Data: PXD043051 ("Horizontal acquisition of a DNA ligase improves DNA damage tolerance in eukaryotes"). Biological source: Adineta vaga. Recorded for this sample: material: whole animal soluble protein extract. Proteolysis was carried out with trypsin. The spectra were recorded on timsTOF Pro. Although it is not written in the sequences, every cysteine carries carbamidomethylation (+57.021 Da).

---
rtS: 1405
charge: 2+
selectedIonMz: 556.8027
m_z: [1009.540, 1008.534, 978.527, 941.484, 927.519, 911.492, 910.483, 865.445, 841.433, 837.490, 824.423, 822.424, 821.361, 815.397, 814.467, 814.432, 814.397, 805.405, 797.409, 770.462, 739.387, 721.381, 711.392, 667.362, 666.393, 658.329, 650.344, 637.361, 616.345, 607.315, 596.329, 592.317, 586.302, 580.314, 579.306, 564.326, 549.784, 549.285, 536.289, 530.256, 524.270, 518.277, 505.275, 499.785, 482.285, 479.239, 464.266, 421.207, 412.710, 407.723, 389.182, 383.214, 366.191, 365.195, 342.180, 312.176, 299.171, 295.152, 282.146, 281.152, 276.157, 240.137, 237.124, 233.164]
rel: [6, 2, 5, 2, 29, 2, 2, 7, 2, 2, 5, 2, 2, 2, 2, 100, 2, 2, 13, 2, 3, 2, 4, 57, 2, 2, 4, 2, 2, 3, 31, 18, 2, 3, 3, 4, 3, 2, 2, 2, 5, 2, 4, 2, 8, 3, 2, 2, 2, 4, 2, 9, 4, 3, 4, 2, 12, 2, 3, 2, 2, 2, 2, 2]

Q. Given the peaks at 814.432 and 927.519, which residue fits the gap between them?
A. They sit 113.087 apart, and that matches leucine or isoleucine (L/I) (residue mass 113.084).

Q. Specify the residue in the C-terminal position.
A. Arginine, R.

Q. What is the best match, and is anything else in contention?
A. NAIFANVAHR (0.99)

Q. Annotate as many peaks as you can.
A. y2 at 312.176 | y3 at 383.214 | y4 at 482.285 | y5 at 596.329 | y6 at 667.362 | y7 at 814.432 | y7^2 at 407.723 | y8 at 927.519 | y8^2 at 464.266 | y9^2 at 499.785 | b3 at 299.171 | y2-17 at 295.152 | y3-17 at 366.191 | y5-17 at 579.306 | y6-17 at 650.344 | y7-17 at 797.409 | y8-17 at 910.483 | b3-17 at 282.146 | y8-17 isotope at 911.492